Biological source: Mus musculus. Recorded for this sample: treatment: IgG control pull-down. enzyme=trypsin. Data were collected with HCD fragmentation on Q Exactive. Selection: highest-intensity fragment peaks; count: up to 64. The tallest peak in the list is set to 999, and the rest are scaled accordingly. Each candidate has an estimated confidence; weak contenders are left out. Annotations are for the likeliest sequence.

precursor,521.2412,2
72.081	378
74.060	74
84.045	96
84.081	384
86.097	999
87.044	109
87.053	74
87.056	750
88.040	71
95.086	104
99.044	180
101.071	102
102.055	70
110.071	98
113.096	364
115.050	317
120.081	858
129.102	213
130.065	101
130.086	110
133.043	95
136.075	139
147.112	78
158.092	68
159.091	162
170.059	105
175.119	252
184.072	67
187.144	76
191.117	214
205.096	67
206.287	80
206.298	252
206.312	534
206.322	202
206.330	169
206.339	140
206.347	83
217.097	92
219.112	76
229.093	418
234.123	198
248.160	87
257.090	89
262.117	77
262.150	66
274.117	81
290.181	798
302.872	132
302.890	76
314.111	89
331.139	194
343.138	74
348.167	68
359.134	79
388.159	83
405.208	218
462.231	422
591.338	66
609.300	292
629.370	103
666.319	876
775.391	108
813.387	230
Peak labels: none made
Best candidate: none found
Precursor neutral mass: 1040.468 Da